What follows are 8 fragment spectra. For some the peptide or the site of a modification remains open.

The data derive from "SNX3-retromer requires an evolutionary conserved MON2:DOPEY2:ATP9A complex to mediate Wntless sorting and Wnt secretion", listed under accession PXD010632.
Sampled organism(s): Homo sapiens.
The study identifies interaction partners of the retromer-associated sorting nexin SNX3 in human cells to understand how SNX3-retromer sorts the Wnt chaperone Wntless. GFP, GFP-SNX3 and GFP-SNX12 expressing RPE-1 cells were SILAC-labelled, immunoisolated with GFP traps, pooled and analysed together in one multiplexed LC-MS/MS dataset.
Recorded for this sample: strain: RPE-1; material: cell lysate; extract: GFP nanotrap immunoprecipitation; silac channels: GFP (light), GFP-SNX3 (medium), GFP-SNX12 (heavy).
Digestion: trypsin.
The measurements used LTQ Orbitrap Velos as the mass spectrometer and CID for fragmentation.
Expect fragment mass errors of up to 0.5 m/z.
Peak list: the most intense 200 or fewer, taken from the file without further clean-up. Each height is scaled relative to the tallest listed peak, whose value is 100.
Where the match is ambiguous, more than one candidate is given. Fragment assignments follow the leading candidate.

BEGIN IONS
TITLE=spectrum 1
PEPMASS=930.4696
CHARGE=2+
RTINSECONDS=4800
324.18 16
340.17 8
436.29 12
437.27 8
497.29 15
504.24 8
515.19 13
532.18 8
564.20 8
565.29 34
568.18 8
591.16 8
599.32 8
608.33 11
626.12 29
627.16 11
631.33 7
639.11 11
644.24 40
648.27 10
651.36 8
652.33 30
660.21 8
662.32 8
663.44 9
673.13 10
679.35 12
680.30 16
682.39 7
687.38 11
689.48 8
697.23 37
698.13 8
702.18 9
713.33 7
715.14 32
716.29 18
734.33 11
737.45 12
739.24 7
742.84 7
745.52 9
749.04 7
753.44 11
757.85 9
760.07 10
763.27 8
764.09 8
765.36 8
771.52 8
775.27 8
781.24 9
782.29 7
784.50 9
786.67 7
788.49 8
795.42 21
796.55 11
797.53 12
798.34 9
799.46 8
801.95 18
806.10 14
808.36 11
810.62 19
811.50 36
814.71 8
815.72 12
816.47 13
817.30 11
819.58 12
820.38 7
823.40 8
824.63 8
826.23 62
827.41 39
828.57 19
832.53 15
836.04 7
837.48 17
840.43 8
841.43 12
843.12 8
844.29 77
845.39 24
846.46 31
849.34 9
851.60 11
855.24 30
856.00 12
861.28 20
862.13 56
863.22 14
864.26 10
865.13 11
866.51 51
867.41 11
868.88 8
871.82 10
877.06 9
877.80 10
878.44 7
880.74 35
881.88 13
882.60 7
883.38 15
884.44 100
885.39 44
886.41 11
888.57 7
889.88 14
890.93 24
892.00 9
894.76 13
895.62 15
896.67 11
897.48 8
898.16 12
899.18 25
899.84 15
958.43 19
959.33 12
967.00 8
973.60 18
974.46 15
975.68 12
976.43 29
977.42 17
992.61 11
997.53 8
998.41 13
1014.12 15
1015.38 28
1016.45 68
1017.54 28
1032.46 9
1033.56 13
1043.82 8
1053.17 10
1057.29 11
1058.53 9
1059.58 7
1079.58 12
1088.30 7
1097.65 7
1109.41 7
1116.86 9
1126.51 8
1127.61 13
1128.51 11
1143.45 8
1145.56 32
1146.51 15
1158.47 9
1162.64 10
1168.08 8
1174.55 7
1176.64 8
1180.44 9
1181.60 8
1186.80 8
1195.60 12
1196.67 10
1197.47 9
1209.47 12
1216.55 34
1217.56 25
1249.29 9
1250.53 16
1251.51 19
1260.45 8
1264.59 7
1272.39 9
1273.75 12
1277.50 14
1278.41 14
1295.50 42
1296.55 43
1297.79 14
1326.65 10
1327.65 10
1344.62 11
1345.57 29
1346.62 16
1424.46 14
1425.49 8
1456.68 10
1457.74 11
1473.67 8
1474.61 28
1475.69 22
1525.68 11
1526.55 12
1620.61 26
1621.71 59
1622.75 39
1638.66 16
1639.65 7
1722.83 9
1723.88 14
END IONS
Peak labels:
y8	884.44
b7	844.29
y9	1016.45
b7-H2O	826.23
y14	1621.71
y15++	862.13
y8 iso1	885.39
b11 iso1	1296.55
b11	1295.50
b5	644.24
y7	827.41
y14 iso1	1622.75
b6-H2O	697.23
y14++	811.50
y11	1216.55
y5	565.29
y10	1145.56
b6	715.14
y12	1345.57
b8	976.43
b5-H2O	626.12
b9-H2O	1015.38
y9 iso1	1017.54
y13	1474.61
y11 iso1	1217.56
b7 iso1	845.39
y13 iso1	1475.69
y7 iso1	828.57
b8-H2O	958.43
b6 iso1	716.29
b8 iso1	977.42
y12 iso1	1346.62
b14	1638.66
y6	680.30
y10 iso1	1146.51
b11-H2O	1277.50
b11-H2O iso1	1278.41
b4	515.19
y10-H2O	1127.61
y4	436.29
b13 iso1	1526.55
b5-H2O iso1	627.16
b13	1525.68
y12-H2O	1327.65
y13-H2O	1456.68
y15	1722.83
b10	1180.44
b6-H2O iso1	698.13
y6-H2O	662.32
b13++	763.27
b10 iso1	1181.60
b14 iso1	1639.65
Best hit: HTFEEAEK(+4)GFDETLAK(+4) (prob. 99%)
Observed mass: 1858.925 Da

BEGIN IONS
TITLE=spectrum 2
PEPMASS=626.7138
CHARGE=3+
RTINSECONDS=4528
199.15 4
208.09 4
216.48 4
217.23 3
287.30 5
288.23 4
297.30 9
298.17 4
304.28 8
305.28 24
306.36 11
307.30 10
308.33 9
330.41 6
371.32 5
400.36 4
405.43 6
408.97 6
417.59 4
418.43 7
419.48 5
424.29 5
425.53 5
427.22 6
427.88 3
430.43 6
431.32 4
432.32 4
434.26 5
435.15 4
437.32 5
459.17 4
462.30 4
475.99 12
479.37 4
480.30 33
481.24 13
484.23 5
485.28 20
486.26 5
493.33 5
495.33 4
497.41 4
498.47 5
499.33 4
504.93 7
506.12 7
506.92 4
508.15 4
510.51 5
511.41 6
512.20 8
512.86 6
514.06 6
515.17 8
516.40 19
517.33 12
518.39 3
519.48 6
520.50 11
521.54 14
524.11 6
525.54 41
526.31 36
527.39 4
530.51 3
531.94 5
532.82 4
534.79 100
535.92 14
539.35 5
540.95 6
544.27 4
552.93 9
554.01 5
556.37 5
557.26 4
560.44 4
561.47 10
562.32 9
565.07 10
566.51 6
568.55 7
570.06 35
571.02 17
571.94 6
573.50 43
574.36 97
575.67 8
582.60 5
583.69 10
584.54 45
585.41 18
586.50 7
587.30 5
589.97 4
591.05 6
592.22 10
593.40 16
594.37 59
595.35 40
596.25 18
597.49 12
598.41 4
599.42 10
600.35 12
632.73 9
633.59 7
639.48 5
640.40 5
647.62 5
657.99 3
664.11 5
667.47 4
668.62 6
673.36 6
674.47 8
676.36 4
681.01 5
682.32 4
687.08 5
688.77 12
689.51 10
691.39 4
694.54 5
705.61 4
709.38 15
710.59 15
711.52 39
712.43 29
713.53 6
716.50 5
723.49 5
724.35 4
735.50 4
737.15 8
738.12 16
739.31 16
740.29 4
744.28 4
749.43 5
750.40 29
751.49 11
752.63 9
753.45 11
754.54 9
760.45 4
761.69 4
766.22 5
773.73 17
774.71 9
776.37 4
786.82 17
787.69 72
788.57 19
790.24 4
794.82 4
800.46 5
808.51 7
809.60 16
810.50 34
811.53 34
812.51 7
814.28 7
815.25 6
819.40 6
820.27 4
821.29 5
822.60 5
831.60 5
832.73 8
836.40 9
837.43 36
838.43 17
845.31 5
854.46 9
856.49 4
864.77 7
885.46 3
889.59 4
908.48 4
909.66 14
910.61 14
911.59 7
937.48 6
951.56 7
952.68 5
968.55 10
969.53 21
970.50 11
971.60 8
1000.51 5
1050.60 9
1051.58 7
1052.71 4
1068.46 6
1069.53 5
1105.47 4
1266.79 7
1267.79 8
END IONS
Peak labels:
b9++	534.79
b14++	787.69
y6-H2O	594.37
b10++	584.54
b14+++	525.54
y7	711.52
b7	837.43
y8	810.50
b6	750.40
y3	305.28
b8	969.53
b8++	485.28
b7 iso1	838.43
a5	593.40
y13++	710.59
y10++	521.54
y9	909.66
b8 iso1	970.50
b6 iso1	751.49
y11++	565.07
b9-H2O	1050.60
b11	1266.79
b4	459.17
y2	208.09
Best hit: SELER(+6)ESK(+4)VVVPPLPGK(+4) (prob. 99%)
Observed mass: 1877.120 Da

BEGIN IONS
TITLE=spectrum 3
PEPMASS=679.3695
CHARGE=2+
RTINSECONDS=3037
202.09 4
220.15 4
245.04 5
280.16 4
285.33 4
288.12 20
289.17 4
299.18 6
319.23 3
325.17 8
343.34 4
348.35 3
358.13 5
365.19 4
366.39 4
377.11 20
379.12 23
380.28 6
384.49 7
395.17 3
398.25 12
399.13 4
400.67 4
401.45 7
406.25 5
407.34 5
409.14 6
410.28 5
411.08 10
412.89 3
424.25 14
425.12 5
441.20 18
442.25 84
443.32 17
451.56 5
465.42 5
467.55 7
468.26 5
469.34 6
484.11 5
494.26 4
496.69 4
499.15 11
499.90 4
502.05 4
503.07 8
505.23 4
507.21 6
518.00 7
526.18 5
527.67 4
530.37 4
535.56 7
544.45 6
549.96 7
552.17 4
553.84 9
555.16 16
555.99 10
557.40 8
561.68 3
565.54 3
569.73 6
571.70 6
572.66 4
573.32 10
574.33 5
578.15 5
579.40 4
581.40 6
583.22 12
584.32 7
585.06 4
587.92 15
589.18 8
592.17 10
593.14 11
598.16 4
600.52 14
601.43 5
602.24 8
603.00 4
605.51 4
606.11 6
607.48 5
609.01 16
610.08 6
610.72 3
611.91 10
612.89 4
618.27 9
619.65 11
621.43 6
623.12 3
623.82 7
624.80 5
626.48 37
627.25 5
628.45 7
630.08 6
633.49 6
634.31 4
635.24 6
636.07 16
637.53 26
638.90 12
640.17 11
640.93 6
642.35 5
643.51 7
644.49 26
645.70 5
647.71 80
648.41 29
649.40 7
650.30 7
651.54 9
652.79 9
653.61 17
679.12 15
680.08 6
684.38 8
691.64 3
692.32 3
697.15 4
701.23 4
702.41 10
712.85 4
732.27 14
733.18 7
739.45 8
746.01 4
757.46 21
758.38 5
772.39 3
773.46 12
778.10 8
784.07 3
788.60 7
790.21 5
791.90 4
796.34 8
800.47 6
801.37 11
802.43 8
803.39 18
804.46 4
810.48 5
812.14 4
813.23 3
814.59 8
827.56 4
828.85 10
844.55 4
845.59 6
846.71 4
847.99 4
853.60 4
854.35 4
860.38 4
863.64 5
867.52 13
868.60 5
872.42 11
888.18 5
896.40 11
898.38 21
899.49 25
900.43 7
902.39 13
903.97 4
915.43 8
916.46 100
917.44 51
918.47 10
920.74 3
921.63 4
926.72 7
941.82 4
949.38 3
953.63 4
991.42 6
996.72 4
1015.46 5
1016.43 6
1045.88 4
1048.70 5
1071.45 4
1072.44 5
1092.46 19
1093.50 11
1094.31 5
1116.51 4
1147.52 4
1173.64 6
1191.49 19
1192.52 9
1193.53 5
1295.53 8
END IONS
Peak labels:
b8	916.46
y4	442.25
b8 iso1	917.44
b8-NH3	899.49
y7	757.46
b8-H2O	898.38
y11	1191.49
y10	1092.46
y4 iso1	443.32
y4-H2O	424.25
b5-H2O	583.22
y10 iso1	1093.50
b7	801.37
b6	702.41
a5	573.32
y11 iso1	1192.52
y3-H2O	325.17
y5	557.40
b6-H2O	684.38
b8-NH3 iso1	900.43
b9	1015.46
y7 iso1	758.38
y4-H2O iso1	425.12
b10	1116.51
Best hit: R(+10)VTAYTVDVTGR(+10) (prob. 99%)
Observed mass: 1356.724 Da

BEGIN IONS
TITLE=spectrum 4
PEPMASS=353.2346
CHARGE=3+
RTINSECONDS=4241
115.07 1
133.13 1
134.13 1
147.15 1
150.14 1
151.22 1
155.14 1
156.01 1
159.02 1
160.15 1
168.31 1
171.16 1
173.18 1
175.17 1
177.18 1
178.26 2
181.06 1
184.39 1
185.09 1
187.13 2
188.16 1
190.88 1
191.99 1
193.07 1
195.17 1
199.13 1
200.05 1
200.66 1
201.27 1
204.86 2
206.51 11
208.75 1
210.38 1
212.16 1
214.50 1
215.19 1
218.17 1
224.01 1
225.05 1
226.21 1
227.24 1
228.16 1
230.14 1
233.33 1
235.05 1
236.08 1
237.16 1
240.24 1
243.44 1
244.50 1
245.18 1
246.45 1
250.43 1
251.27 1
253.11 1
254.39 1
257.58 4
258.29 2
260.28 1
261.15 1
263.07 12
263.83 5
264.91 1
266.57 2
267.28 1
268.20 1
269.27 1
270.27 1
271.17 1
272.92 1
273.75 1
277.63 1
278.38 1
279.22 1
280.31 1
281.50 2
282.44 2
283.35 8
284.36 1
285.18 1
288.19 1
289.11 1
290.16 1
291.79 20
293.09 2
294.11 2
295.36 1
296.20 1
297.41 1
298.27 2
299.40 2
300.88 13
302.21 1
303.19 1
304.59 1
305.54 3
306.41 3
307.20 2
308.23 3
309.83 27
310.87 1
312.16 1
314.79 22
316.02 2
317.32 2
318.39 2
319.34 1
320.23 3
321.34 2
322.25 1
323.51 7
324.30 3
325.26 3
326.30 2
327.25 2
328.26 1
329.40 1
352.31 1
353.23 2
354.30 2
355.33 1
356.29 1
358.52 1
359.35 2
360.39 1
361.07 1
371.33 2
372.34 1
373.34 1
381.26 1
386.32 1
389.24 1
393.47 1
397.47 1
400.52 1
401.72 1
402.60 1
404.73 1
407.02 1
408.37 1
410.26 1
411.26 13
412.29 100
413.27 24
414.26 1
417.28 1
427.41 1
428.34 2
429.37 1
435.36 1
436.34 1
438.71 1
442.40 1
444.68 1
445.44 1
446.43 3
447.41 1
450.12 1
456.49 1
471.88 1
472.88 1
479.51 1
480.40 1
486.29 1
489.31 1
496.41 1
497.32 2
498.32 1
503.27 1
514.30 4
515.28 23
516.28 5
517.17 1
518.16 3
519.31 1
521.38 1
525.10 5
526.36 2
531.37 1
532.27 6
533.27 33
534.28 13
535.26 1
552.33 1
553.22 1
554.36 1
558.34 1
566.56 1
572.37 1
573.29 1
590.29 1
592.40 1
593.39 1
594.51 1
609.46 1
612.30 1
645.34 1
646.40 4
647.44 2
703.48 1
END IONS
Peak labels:
y4	412.29
b5	533.27
y4 iso1	413.27
b5-H2O	515.28
b6-H2O++	314.79
b5 iso1	534.28
y5++	263.07
y4++	206.51
b5-H2O iso1	516.28
b6	646.40
b4	446.43
b6 iso1	647.44
b4 iso1	447.41
Best hit: K(+4)LLSSLGGFK(+4) (prob. 99%)
Observed mass: 1056.682 Da

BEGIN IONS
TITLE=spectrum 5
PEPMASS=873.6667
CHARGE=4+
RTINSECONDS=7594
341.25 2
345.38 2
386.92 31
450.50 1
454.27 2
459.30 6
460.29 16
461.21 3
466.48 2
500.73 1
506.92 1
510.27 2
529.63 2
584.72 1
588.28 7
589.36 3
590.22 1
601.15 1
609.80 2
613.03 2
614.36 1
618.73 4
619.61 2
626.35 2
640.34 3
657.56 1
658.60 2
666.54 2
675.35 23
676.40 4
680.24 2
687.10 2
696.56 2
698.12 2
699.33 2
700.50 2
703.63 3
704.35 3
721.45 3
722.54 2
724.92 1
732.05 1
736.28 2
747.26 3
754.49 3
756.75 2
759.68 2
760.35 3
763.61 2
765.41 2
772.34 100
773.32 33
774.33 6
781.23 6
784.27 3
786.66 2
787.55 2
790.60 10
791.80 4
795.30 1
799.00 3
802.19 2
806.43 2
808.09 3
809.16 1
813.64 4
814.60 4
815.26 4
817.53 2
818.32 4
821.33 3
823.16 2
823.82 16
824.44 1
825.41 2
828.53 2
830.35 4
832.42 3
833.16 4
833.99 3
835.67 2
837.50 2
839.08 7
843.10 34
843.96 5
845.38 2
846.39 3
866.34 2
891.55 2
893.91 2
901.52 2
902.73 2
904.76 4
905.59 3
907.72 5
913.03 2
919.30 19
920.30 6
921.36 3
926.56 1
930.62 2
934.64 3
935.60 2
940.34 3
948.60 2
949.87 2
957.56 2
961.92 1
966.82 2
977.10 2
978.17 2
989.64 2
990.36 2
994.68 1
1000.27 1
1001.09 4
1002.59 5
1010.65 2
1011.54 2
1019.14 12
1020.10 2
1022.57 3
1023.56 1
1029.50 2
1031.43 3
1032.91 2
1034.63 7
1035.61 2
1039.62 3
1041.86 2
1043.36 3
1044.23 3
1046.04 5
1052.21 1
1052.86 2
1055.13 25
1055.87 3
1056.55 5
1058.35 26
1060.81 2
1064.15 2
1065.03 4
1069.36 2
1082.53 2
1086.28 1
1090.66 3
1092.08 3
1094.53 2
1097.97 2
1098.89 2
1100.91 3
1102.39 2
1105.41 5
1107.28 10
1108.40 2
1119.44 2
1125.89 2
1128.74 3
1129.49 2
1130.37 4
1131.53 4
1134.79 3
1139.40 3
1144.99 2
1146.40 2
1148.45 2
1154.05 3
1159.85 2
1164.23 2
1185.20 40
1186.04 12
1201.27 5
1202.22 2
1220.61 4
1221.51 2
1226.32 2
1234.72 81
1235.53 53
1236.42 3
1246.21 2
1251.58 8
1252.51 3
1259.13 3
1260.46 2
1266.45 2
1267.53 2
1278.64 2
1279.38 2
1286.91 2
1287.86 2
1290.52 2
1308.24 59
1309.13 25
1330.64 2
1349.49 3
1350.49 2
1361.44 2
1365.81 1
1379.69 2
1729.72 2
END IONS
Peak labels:
y7	772.34
y7 iso1	773.32
y7++	386.92
y6	675.35
y8	919.30
y8++	460.29
b14++	823.82
b18++	1107.28
y5	588.28
y8 iso1	920.30
y4	459.30
y6 iso1	676.40
b11	1349.49
y5 iso1	589.36
b11 iso1	1350.49
Best hit: LTAAC(cam)FDRWDLPLSD(cam)MYTPYVFPSENGLR (prob. 60%) / LTAAC(cam)FDRWDLPLSDM(cam)YTPYVFPSENGLR (prob. 5%)
Observed mass: 3490.638 Da

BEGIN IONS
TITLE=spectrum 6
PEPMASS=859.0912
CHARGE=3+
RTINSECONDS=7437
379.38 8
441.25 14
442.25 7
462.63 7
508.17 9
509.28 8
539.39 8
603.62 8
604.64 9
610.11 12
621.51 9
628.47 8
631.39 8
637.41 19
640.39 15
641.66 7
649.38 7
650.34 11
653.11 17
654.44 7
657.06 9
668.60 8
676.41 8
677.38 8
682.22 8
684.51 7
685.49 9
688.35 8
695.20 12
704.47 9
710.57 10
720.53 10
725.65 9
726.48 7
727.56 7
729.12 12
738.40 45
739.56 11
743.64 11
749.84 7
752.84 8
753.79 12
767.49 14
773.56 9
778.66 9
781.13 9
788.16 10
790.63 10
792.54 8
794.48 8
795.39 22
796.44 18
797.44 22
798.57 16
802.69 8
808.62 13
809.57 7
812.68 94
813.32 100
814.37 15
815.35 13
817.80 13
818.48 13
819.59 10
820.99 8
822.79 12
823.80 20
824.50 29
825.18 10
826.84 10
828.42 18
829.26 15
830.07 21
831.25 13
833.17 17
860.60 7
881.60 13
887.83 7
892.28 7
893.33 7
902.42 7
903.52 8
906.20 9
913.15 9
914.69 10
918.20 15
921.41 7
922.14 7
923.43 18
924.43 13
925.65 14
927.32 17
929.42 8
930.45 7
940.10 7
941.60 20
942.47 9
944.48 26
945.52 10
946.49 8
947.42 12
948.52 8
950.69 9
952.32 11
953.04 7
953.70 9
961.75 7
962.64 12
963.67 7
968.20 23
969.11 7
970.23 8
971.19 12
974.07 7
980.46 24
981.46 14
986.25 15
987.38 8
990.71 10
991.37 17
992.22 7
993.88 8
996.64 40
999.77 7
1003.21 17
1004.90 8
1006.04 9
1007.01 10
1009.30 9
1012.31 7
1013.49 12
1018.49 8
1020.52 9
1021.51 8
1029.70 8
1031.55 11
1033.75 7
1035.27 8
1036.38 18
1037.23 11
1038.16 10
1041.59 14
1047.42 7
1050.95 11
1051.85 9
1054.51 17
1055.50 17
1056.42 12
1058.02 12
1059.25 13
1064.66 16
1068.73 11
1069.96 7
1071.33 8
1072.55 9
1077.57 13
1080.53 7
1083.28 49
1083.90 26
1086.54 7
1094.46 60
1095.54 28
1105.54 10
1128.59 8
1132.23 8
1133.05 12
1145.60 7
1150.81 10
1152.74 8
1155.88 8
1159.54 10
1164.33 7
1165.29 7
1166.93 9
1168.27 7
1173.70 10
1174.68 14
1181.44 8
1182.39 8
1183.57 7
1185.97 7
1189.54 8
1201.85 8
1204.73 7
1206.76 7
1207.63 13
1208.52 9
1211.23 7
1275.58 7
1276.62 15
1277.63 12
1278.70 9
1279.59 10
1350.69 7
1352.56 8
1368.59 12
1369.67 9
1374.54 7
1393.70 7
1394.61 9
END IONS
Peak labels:
b7	813.32
y9	1094.46
y6	738.40
y9 iso1	1095.54
y8	980.46
y5	637.41
b9	1054.51
b7 iso1	814.37
y8 iso1	981.46
y10	1207.63
b12	1368.59
y6 iso1	739.56
y10 iso1	1208.52
b12 iso1	1369.67
y4	508.17
b11++	649.38
y12	1393.70
Best hit: EFASHLQQLQDALNELTEEHSK(+8) (prob. 90%)
Observed mass: 2574.252 Da

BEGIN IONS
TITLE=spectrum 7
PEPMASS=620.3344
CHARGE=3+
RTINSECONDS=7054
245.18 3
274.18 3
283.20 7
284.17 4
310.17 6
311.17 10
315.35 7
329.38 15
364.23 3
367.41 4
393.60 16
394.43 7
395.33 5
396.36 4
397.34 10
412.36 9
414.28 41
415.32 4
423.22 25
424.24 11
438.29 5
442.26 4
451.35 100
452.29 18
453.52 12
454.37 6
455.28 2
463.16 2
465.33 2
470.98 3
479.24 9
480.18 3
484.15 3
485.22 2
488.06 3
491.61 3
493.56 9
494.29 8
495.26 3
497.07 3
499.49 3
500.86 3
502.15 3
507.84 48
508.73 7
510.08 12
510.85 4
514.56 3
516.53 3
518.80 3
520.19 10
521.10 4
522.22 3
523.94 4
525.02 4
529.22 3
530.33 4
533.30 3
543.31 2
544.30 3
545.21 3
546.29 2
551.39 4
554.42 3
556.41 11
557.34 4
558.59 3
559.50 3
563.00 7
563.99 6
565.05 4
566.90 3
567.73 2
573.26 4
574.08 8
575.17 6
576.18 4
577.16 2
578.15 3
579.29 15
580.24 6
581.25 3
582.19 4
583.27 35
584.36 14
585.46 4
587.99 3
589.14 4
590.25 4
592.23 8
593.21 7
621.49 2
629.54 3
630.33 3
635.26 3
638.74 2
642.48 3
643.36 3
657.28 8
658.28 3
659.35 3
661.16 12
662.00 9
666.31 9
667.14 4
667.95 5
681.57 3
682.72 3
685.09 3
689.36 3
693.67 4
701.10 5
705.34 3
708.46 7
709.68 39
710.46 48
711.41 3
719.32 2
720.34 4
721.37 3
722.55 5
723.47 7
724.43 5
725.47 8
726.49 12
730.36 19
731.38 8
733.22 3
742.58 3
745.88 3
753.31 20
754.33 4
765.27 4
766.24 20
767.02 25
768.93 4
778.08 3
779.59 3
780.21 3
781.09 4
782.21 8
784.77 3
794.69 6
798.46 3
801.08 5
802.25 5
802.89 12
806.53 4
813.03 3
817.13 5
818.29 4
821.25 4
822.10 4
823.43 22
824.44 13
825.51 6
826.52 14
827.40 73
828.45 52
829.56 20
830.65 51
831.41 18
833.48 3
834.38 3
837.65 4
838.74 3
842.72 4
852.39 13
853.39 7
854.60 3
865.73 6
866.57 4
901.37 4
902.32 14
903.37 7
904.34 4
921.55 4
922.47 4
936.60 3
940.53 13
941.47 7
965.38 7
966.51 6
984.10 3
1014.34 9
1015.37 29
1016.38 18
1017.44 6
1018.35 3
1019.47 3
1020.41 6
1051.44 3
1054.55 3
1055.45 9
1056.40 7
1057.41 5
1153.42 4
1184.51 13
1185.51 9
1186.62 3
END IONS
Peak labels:
b9-H2O++	451.35
y6	827.40
y14++	830.65
b10-H2O++	507.84
y6++	414.28
y11++	709.68
y4	583.27
b5-H2O	423.22
y12++	766.24
y5	730.36
b8-H2O++	393.60
y4 iso1	584.36
y9	1184.51
y7	940.53
y10++	661.16
b11-H2O++	556.41
b6-H2O	520.19
b4-NH3	311.17
y3	397.34
y8	1055.45
y9 iso1	1185.51
b7-H2O	657.28
y5 iso1	731.38
y8 iso1	1056.40
y7 iso1	941.47
b6-H2O iso1	521.10
Best hit: QAGALPHEDLPFWLVR(+10) (prob. 99%)
Observed mass: 1857.981 Da

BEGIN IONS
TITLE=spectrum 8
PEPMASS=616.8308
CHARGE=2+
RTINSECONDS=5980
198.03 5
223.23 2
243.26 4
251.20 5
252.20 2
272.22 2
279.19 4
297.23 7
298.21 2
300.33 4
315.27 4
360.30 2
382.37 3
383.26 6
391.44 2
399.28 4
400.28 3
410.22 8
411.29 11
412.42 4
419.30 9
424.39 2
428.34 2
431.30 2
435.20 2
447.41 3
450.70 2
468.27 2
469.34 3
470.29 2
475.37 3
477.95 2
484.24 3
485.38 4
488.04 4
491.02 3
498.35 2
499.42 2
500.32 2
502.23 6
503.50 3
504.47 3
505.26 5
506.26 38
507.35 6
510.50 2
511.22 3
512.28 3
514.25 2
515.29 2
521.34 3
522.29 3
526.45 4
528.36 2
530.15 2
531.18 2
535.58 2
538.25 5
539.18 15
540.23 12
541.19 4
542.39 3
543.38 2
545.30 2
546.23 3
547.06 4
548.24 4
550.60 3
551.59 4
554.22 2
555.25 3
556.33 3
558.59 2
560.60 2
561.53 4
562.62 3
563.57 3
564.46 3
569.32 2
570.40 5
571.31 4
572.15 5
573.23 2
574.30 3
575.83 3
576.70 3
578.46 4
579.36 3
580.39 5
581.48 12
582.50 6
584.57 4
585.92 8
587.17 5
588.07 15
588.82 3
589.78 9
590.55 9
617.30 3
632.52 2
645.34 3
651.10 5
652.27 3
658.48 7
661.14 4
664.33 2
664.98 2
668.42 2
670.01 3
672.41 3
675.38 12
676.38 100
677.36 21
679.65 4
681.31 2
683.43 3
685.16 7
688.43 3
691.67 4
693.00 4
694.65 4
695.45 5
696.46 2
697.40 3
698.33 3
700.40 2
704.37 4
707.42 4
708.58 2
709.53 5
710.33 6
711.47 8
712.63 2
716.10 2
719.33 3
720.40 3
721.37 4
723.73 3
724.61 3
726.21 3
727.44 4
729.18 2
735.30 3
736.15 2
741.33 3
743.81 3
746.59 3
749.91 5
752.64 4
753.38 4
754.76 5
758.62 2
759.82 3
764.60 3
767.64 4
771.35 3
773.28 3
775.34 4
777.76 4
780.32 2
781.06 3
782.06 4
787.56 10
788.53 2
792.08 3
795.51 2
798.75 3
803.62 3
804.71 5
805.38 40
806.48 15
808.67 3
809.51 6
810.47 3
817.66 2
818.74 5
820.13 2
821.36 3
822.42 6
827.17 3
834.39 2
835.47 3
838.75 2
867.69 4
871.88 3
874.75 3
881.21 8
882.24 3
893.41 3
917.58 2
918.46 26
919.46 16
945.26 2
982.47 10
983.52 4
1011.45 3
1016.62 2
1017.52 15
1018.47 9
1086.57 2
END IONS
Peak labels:
y6	676.38
y7	805.38
y4	506.26
y8	918.46
y6 iso1	677.36
y8 iso1	919.46
y9	1017.52
y7 iso1	806.48
b5-H2O	539.18
b4-NH3	411.29
y9 iso1	1018.47
y3	419.30
b4-H2O	410.22
y4 iso1	507.35
b2-H2O	198.03
b7	727.44
b4-NH3 iso1	412.42
y2	272.22
Best hit: QSVLEGLSFSR(+10) (prob. 99%)
Observed mass: 1231.647 Da